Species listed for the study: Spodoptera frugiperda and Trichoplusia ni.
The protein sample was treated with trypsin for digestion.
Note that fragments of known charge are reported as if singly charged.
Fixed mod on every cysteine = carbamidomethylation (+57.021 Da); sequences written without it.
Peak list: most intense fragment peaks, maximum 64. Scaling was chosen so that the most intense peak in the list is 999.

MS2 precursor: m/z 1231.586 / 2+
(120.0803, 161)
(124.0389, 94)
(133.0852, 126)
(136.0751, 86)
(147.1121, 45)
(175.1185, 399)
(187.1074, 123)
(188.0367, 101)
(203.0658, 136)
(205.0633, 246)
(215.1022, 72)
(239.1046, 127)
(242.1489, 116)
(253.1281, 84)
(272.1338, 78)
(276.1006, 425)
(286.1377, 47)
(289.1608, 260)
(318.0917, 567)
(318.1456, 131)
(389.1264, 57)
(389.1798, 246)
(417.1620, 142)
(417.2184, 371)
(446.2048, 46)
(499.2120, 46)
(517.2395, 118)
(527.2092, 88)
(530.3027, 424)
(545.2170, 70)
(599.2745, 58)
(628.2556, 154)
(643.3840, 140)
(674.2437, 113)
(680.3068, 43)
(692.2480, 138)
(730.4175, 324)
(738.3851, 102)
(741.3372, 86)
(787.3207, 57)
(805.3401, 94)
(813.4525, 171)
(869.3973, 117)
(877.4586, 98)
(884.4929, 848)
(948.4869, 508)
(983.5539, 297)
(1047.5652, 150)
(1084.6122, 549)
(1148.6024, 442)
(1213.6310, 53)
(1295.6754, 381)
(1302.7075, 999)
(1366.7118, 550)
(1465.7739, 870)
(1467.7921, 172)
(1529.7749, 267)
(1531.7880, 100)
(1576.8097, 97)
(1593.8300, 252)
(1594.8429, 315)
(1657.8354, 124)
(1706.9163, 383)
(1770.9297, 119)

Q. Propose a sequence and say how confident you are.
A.
1. SDDVAGM[Oxidation]LQYAFTVAM[Oxidation]SLLQNR, probability 99%

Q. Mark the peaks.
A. 175.1185 -> y1; 289.1608 -> y2; 417.2184 -> y3; 530.3027 -> y4; 643.3840 -> y5; 730.4175 -> y6; 877.4586 -> y7; 948.4869 -> y8; 1047.5652 -> y9; 1148.6024 -> y10; 1295.6754 -> y11; 1366.7118 -> y12; 1529.7749 -> y13; 1657.8354 -> y14; 1770.9297 -> y15; 203.0658 -> b2; 318.0917 -> b3; 417.1620 -> b4; 545.2170 -> b6; 692.2480 -> b7; 805.3401 -> b8; 272.1338 -> y2-NH3; 813.4525 -> y7-CH4SO; 884.4929 -> y8-CH4SO; 983.5539 -> y9-CH4SO; 1084.6122 -> y10-CH4SO; 1302.7075 -> y12-CH4SO; 1465.7739 -> y13-CH4SO; 1593.8300 -> y14-CH4SO; 1706.9163 -> y15-CH4SO; 527.2092 -> b6-H2O; 628.2556 -> b7-CH4SO; 674.2437 -> b7-H2O; 741.3372 -> b8-CH4SO; 787.3207 -> b8-H2O; 869.3973 -> b9-CH4SO; 187.1074 -> int(DV-CO); 205.0633 -> int(GM[Oxidation]); 215.1022 -> int(DV); 242.1489 -> int(LQ); 276.1006 -> int(AGM[Oxidation]); 286.1377 -> int(DVA); 318.1456 -> int(GM[Oxidation]L); 446.2048 -> int(GM[Oxidation]LQ); 120.0803 -> immonium F; 136.0751 -> immonium Y; 1594.8429 -> y14-CH4SO M+1

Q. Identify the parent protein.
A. 26S proteasome non-ATPase regulatory subunit 1 (LOC118267453, A0A2H1W0Q6, Spodoptera frugiperda), residues 169 to 190.